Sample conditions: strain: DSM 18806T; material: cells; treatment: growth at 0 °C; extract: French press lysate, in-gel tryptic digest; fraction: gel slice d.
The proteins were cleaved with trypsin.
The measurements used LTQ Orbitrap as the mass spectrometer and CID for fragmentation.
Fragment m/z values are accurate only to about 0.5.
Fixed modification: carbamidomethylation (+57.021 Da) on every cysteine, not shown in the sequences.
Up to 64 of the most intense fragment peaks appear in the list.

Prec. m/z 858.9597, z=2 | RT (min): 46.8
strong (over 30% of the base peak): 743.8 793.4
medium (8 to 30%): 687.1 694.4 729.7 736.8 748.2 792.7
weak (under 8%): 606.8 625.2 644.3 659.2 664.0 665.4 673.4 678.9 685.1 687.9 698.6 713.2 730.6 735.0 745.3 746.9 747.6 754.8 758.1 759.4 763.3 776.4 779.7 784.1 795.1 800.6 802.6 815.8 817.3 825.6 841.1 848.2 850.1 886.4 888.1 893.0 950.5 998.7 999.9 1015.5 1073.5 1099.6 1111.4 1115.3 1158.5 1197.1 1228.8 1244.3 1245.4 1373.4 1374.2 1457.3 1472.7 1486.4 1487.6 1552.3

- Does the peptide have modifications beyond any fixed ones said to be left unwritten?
  No modification to report.

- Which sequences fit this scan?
  VCVEGPVFRAEEIVL, probability 85%; else other, probability 15%

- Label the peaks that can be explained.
  687.1: b12++ | 729.7: y13++ | 743.8: b13++ | 793.4: b14++ | 888.1: b8 | 1115.3: b10 | 1244.3: b11 | 1373.4: b12 | 1374.2: b12 M+1 | 1486.4: b13 | 1487.6: b13 M+1

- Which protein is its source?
  Dihydroorotate dehydrogenase B (NAD(+)), electron transfer subunit (pyrK, A0A2T5IL16), residues 244 to 258.

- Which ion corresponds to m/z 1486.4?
  The ion observed at m/z 1486.4 is b13. It represents the first 13 residues (VCVEGPVFRAEEI), charge 1+.